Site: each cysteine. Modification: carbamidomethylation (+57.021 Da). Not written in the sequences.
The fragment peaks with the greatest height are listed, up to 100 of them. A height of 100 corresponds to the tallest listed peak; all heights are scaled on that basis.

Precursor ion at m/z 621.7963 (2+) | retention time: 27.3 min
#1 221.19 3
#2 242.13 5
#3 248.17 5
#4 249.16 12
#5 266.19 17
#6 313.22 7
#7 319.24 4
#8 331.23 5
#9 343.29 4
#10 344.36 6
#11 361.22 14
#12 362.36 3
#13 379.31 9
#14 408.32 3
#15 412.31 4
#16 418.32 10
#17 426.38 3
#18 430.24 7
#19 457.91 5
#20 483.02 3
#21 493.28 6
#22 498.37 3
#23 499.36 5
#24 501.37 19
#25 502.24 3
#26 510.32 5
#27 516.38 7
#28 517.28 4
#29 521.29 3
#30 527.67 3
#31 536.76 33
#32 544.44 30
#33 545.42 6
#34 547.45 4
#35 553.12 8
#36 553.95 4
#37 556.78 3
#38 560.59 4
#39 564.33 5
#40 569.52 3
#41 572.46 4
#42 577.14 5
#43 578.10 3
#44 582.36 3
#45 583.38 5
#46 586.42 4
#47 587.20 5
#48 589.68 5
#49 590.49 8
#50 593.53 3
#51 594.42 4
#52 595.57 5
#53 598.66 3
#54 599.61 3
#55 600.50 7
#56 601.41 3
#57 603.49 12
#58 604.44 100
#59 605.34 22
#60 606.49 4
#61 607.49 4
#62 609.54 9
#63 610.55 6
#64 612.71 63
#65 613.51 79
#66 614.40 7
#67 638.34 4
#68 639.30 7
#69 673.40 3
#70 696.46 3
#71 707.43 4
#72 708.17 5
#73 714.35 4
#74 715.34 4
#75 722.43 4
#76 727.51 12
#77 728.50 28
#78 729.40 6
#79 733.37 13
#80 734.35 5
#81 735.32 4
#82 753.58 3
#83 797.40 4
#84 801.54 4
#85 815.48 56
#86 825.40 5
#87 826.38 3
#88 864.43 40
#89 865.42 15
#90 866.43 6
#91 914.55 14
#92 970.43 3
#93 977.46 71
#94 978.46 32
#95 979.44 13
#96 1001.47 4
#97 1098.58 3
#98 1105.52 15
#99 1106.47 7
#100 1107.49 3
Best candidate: HQIMEGEVSGR, very strong, 99%
Chemical formula: C50H83N17O18S
Mass error: -3.4 ppm
Matched intensity: 48%
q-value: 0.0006
Residues whose order the peaks leave open: G6-E7, S9-R11
Annotation: 319.24 = y3+, 418.32 = y4+, 604.44 = y6+, 733.37 = y7+, 864.43 = y8+, 977.46 = y9+, 1105.52 = y10+, 266.19 = b2+, 379.31 = b3+, 510.32 = b4+, 639.30 = b5+, 825.40 = b7+, 586.42 = y6-H2O+, 715.34 = y7-H2O+, 544.44 = y10-H2O++, 248.17 = b2-H2O+, 249.16 = b2-NH3+, 361.22 = b3-H2O+, 493.28 = b4-NH3+, 612.71 = precursor-H2O++, 605.34 = y6+ isotope, 734.35 = y7+ isotope, 826.38 = b7+ isotope, 865.42 = y8+ isotope, 978.46 = y9+ isotope, 1106.47 = y10+ isotope

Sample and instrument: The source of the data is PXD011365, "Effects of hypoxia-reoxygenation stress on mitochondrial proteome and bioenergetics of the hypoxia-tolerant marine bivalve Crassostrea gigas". Material from Magallana gigas was analysed. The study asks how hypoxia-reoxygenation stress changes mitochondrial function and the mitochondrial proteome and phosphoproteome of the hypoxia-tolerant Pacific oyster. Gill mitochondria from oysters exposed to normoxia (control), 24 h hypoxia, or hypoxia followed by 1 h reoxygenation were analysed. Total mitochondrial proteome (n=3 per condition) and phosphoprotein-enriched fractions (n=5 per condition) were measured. Experimental condition: material: gill mitochondria; extract: phosphoprotein-enriched mitochondrial proteins. Enzymatic digestion was performed using trypsin. These are CID spectra. The fragment scans are low resolution (about ±0.5 m/z).